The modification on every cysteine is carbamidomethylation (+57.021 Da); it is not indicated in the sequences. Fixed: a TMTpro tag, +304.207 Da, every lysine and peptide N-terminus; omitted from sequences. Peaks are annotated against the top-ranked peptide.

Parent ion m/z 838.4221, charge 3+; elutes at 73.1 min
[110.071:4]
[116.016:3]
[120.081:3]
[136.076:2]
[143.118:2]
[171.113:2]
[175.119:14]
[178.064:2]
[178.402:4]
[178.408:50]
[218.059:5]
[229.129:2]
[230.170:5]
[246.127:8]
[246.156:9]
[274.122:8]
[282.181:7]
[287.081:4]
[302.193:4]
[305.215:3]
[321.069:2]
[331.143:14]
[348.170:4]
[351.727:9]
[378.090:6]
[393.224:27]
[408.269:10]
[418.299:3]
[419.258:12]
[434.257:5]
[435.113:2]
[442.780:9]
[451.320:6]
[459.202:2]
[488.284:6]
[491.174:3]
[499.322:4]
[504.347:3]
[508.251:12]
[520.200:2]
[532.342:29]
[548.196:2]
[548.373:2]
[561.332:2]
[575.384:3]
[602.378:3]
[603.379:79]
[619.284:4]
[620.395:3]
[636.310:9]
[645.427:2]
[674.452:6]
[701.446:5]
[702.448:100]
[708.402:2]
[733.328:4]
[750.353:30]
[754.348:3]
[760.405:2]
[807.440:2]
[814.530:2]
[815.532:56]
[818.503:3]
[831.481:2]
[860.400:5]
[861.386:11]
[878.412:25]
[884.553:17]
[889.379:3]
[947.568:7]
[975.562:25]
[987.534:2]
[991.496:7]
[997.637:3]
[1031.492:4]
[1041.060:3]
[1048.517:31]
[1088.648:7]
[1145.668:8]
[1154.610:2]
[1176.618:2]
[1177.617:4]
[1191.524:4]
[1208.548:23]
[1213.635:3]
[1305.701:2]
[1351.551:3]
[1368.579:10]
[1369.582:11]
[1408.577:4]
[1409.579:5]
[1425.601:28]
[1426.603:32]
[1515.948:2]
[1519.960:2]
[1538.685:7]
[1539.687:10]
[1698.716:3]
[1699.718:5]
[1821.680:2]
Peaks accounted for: 120.081 (immonium F), 143.118 (internal AV-CO), 171.113 (internal AV), 175.119 (y1), 218.059 (internal GC), 229.129 (y2-NH3), 246.127 (internal LC-CO), 246.156 (y2), 274.122 (internal LC), 305.215 (whole tag), 321.069 (internal CC), 331.143 (internal CLG), 378.090 (internal GCC), 393.224 (y3), 419.258 (b1), 435.113 (internal GCCG), 459.202 (internal CGLQ), 491.174 (internal CLGC), 504.347 (a2), 508.251 (y4), 532.342 (b2), 575.384 (a3), 603.379 (b3), 619.284 (y5-NH3), 636.310 (y5), 674.452 (a4), 702.448 (b4), 733.328 (y6-NH3), 750.353 (y6), 815.532 (b5), 860.400 (y7-H2O), 861.386 (y7-NH3), 878.412 (y7), 947.568 (a6), 975.562 (b6), 991.496 (y8), 1031.492 (y9-NH3), 1048.517 (y9), 1088.648 (b7), 1145.668 (b8), 1191.524 (y10-NH3), 1208.548 (y10), 1305.701 (b9), 1351.551 (y11-NH3), 1368.579 (y11), 1369.582 (y11 isotope), 1408.577 (y12-NH3), 1409.579 (y12-NH3 isotope), 1425.601 (y12), 1426.603 (y12 isotope), 1538.685 (y13), 1539.687 (y13 isotope), 1698.716 (y14), 1699.718 (y14 isotope)
Best match: NLAVLCLGCCGLQNQDFAR (near certain)
PTMs: only the fixed ones; Molecular formula: C99[13C]7H174N30[15N]2O32S3; Error: +5.4 ppm; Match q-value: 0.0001; Protein: Condensin complex subunit 3 (NCAPG, Q9BPX3); Location: 602-620; Taxon: Homo sapiens

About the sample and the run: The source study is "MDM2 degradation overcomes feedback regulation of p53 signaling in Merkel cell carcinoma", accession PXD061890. Taxon: Homo sapiens. Proteolysis: trypsin. Precursors were fragmented using HCD; instrument: Orbitrap Fusion Lumos.